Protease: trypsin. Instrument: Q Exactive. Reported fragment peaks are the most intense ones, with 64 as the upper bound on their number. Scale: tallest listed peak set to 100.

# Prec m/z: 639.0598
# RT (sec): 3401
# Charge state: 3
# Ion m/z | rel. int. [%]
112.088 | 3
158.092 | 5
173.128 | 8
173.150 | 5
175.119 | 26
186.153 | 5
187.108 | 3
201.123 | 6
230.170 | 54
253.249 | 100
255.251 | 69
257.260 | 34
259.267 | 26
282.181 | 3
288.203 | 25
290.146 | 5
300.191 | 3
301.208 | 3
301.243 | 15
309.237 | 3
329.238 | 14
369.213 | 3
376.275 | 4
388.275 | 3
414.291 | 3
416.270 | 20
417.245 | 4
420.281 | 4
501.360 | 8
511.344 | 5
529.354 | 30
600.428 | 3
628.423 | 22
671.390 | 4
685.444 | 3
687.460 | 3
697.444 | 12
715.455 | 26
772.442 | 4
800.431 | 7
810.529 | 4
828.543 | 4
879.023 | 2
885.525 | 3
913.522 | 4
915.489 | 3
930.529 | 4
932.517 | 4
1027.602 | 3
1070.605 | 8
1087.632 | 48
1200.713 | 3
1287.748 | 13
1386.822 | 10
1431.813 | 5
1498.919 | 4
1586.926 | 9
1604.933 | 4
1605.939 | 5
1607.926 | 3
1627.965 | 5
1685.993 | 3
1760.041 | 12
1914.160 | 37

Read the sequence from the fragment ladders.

Precursor (3+) at m/z 639.0598: neutral mass 1914.158 Da.

y series, C-terminal residue first, counted from water plus a proton (19.018):
y1 175.119: +156.101 = R
y2 288.203: +113.084 = L/I
y3 417.245: +129.042 = E
y 1087.632: +670.387 = residues not identified by this step
y 1200.713: +113.081 = L/I
y 1287.748: +87.035 = S
y 1386.822: +99.074 = V
y 1586.926: +200.104 = a mass that would fit L/I + S, or T + V
The gap from the last y ion to the whole peptide (MH+) is 328.24, which corresponds to V with the terminal +229.16

The b series goes from the N-terminus, and its starting value is a proton (1.007):
b1 329.238: +328.231 = V with the terminal +229.16
b2 416.270: +87.032 = S
b3 529.354: +113.084 = L/I
b4 628.423: +99.069 = V
b5 715.455: +87.032 = S
b6 828.543: +113.088 = L/I
b 1498.919: +670.376 = residues not identified by this step
b 1627.965: +129.046 = E
Step from the last b ion to MH+ less water: 269.19 = a mass that would fit L/I + R

That gives [TMT6plex]-VSLVSL[670.376 Da]ELR; these steps do not settle the rest. Leu and Ile weigh the same, so both are written L.

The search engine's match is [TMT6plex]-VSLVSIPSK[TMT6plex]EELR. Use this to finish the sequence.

670.376 Da is PSK[TMT6plex]E, whose residues add up to 670.385.
Its calculated mass is 1914.156 Da, and the precursor gives 1914.158.

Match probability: 0.99
Peak assignments:
m/z 112.088: immonium R-NH3
m/z 158.092: y1-NH3
m/z 173.128: int(SL-CO)
m/z 175.119: y1
m/z 187.108: int(VS)
m/z 201.123: int(SL)
m/z 230.170: whole tag
m/z 282.181: int(SLV-H2O)
m/z 288.203: y2
m/z 300.191: int(SLV)
m/z 301.243: a1
m/z 329.238: b1
m/z 388.275: a2
m/z 416.270: b2
m/z 417.245: y3
m/z 501.360: a3
m/z 511.344: b3-H2O
m/z 529.354: b3
m/z 600.428: a4
m/z 628.423: b4
m/z 671.390: int(PSK[TMT6plex]E)
m/z 685.444: b9^2+
m/z 687.460: a5
m/z 697.444: b5-H2O
m/z 715.455: b5
m/z 800.431: int(PSK[TMT6plex]EE)
m/z 810.529: b6-H2O
m/z 828.543: b6
m/z 913.522: int(PSK[TMT6plex]EEL)
m/z 1070.605: y7-NH3
m/z 1087.632: y7
m/z 1200.713: y8
m/z 1287.748: y9
m/z 1386.822: y10
m/z 1498.919: b10
m/z 1586.926: y12
m/z 1627.965: b11